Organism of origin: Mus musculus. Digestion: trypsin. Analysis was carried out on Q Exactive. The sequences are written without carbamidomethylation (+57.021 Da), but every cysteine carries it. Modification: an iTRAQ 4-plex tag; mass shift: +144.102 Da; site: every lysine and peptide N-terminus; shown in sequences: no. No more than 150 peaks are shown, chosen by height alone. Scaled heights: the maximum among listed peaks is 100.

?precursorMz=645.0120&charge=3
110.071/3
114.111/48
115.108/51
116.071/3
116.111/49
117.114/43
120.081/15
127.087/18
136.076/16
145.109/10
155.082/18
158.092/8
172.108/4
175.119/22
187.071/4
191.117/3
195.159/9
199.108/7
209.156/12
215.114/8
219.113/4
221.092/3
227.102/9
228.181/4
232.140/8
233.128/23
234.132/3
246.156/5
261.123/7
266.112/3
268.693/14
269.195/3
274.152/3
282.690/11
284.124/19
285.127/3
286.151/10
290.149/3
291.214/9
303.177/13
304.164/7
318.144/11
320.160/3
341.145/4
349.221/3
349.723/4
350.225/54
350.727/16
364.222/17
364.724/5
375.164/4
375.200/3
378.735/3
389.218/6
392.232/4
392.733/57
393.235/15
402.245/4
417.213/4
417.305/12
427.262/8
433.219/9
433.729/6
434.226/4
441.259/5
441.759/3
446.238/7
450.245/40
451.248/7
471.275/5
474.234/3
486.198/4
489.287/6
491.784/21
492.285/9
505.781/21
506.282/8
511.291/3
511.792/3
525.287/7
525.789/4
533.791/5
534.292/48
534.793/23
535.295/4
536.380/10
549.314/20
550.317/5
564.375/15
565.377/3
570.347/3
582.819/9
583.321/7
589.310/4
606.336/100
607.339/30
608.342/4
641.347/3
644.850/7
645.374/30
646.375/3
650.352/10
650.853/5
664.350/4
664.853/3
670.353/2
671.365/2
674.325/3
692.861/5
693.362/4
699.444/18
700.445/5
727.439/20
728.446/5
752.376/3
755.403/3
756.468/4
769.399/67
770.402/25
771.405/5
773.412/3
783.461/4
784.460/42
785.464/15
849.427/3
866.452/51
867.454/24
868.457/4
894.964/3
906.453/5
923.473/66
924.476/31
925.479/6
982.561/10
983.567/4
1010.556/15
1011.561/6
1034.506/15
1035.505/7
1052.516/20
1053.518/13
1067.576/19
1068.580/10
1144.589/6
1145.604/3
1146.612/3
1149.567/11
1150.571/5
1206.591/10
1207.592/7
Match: KFYGPEGPYGVFAGR - near certain
Calculated mass: 1932.0138 Da
Share of listed intensity explained: 83%
Cleavages seen: 14 of 14
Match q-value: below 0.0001
Protein match: Membrane-associated progesterone receptor component 1 (Pgrmc1, O55022)
Position in protein: 105-119
Organism: Mus musculus
Measured neutral mass: 1932.014 Da
Stretches of unproven order: none
Peak assignments: 114.11 -> reporter; 115.11 -> reporter; 116.11 -> reporter; 117.11 -> reporter; 120.08 -> immonium F; 127.09 -> GP-CO internal; 136.08 -> immonium Y; 145.11 -> intact tag; 155.08 -> GP internal; 158.09 -> y1-NH3; 175.12 -> y1; 187.07 -> EG internal; 191.12 -> FA-CO internal; 199.11 -> PE-CO internal; 209.16 -> b1++; 215.11 -> y2-NH3; 219.11 -> FA internal; 221.09 -> YG internal; 227.10 -> PE internal; 232.14 -> y2; 233.13 -> PY-CO internal; 234.13 -> PY-CO internal 13C; 261.12 -> PY internal; 266.11 -> GPE-H2O internal; 282.69 -> b2++; 284.12 -> GPE internal; 285.13 -> GPE internal 13C; 286.15 -> y3-NH3; 303.18 -> y3; 304.16 -> GVF internal; 318.14 -> YGP internal; 320.16 -> YGV internal; 341.15 -> GPEG internal; 364.22 -> b3++; 364.72 -> b3++ 13C; 375.16 -> GPYG internal; 375.20 -> GVFA internal; 392.73 -> b4++; 393.24 -> b4++ 13C; 417.21 -> PYGV internal; 417.31 -> b1; 433.22 -> y4-NH3; 433.73 -> y8++; 434.23 -> y4-NH3 13C; 441.26 -> b5++; 441.76 -> b5++ 13C; 450.25 -> y4; 451.25 -> y4 13C; 505.78 -> b6++; 506.28 -> b6++ 13C; 525.29 -> b7-H2O++; 525.79 -> b7-H2O++ 13C; 534.29 -> b7++; 534.79 -> b7++ 13C; 535.30 -> b7++ 13C2; 536.38 -> a2; 549.31 -> y5; 550.32 -> y5 13C; 564.38 -> b2; 565.38 -> b2 13C; 582.82 -> b8++; 583.32 -> b8++ 13C; 589.31 -> y6-NH3; 606.34 -> y6; 607.34 -> y6 13C; 608.34 -> y6 13C2; 664.35 -> b9++; 664.85 -> b9++ 13C; 692.86 -> b10++; 693.36 -> b10++ 13C; 699.44 -> a3; 700.45 -> a3 13C; 727.44 -> b3; 728.45 -> b3 13C; 752.38 -> y7-NH3; 756.47 -> a4; 769.40 -> y7; 770.40 -> y7 13C; 771.41 -> y7 13C2; 784.46 -> b4; 785.46 -> b4 13C; 849.43 -> y8-NH3; 866.45 -> y8; 867.45 -> y8 13C; 868.46 -> y8 13C2; 906.45 -> y9-NH3; 923.47 -> y9; 924.48 -> y9 13C; 925.48 -> y9 13C2; 982.56 -> a6; 983.57 -> a6 13C; 1010.56 -> b6; 1011.56 -> b6 13C; 1034.51 -> y10-H2O; 1035.51 -> y10-H2O 13C; 1052.52 -> y10; 1053.52 -> y10 13C; 1067.58 -> b7; 1068.58 -> b7 13C; 1149.57 -> y11; 1150.57 -> y11 13C; 1206.59 -> y12; 1207.59 -> y12 13C